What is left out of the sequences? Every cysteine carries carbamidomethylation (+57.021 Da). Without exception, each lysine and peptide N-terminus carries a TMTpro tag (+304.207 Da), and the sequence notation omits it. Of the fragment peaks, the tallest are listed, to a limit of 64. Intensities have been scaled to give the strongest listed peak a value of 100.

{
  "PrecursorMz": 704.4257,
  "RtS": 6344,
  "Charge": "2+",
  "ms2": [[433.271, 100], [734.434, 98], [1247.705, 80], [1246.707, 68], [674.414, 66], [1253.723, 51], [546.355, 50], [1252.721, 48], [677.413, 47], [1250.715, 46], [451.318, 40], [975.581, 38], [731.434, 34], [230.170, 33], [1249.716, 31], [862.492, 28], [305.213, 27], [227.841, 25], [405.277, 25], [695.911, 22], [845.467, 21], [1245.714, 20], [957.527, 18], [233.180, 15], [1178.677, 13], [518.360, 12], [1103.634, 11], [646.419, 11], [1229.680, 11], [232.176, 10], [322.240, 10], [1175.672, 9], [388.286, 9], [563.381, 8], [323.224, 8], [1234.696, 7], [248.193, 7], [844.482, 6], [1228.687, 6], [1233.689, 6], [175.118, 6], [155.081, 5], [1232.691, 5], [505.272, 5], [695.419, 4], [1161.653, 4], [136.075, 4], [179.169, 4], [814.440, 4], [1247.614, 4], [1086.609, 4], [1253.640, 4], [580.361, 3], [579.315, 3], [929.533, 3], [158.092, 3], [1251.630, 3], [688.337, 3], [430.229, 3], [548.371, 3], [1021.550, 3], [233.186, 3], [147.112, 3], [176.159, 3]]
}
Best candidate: QLQGPEK, 0.99
Modifications: only the fixed ones
Elemental formula: C50[13C]14H108N12[15N]4O18
Error: -0.7 ppm
Matched intensity: 52%
Taxon: Homo sapiens
Neutral mass: 1406.837 Da
Peaks accounted for: 155.081: int. GP; 305.213: cleaved tag; 405.277: a1; 433.271: b1; 451.318: y1; 518.360: a2; 546.355: b2; 580.361: y2; 646.419: a3; 674.414: b3; 677.413: y3; 695.419: precursor-H2O++; 695.911: precursor-NH3++; 731.434: b4; 734.434: y4; 844.482: y5-H2O; 845.467: y5-NH3; 862.492: y5; 929.533: a6; 957.527: b6; 975.581: y6

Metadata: This sample is of Homo sapiens origin. The sample: method: TMTpro 18-plex, Orbitrap HCD MS2. The peptides result from digestion with trypsin. Precursor fragmentation: HCD.